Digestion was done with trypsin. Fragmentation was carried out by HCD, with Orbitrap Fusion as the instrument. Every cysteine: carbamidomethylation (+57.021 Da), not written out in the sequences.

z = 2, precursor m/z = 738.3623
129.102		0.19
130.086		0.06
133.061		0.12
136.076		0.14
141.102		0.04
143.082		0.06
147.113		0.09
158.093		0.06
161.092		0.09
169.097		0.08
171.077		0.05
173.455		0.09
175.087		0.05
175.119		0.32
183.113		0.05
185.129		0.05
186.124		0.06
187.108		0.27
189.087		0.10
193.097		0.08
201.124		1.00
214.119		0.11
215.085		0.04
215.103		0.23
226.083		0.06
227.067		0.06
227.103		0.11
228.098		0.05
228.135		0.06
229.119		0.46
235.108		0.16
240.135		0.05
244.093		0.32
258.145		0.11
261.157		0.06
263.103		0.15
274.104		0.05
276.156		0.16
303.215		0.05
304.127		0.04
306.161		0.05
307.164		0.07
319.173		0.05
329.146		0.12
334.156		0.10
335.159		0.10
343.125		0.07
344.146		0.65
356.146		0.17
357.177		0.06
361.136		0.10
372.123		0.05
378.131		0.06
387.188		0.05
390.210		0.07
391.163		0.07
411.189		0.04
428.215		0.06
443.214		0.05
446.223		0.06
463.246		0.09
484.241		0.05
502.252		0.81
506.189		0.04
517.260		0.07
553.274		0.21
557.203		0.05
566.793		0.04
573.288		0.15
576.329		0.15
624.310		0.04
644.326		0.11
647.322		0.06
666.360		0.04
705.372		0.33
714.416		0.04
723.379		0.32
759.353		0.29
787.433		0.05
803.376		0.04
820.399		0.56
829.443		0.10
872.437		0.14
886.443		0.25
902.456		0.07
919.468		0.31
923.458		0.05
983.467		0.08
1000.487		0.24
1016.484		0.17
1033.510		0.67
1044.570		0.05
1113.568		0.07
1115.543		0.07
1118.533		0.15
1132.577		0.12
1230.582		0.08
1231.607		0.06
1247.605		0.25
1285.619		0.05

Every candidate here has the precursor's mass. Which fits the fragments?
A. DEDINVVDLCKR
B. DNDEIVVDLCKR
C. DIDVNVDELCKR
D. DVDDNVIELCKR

C, that is, DIDVNVDELCKR.

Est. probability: 0.99
Labelled peaks: y1-17 = 158.093 | y1 = 175.119 | VN-28 internal = 186.124 | DV-28 internal = 187.108 | a2 = 201.124 | VN internal = 214.119 | DV internal = 215.103 | b2 = 229.119 | y2 = 303.215 | DVN internal = 329.146 | b3 = 344.146 | DVNV internal = 428.215 | b4 = 443.214 | y3-17 = 446.223 | y3 = 463.246 | y8(2+) = 517.260 | y9(2+) = 566.793 | y4 = 576.329 | y10(2+) = 624.310 | y5 = 705.372 | y6-17 = 803.376 | y6 = 820.399 | y7 = 919.468 | y8-17 = 1016.484 | y8 = 1033.510 | y9-17 = 1115.543 | y9 = 1132.577 | y10-17 = 1230.582 | y10 = 1247.605